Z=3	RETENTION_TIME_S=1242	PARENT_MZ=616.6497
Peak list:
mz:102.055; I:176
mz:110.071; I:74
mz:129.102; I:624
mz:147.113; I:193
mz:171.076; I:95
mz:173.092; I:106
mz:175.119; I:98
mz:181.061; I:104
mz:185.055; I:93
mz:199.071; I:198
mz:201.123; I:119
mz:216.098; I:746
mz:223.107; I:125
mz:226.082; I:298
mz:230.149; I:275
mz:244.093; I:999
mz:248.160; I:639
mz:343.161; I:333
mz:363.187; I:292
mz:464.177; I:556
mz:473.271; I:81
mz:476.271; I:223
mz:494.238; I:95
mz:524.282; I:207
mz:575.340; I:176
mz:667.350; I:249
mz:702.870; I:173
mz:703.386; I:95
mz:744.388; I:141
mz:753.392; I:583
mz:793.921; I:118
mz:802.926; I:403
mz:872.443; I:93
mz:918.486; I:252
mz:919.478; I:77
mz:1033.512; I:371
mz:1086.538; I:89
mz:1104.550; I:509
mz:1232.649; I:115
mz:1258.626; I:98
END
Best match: N(deam)QVTATKADGGTQVIDTK (confidence 0.55); NQ(deam)VTATKADGGTQVIDTK (confidence 0.45)
Positional isomers that this scan does not fully resolve.
Source protein: Dihydrolipoyl dehydrogenase, mitochondrial (DLD, P09622); Residues: 160-177; Organism: Homo sapiens; Neutral mass: 1846.927 Da
Fragment annotation (best match):
129.10 → y1-H2O
147.11 → y1
173.09 → y3-H2O++
201.12 → internal VT
216.10 → a2
226.08 → b2-H2O
230.15 → y2-H2O
244.09 → b2
248.16 → y2
343.16 → b3
363.19 → y3
476.27 → y4
494.24 → b10++
575.34 → y5
667.35 → y13++
702.87 → y14++
744.39 → b7
753.39 → y15++
793.92 → y16-H2O++
802.93 → y16++
918.49 → y9
1033.51 → y10
1086.54 → y11-H2O
1104.55 → y11
1232.65 → y12

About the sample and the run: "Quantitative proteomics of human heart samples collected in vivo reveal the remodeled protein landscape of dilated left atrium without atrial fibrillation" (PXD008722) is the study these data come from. Biological source: Homo sapiens. Sample details: material: right atrium biopsy; clinical group: mitral valve regurgitation; fraction: 1. Proteolytic enzyme: trypsin. For these measurements the instrument was Q Exactive and fragmentation was done by HCD.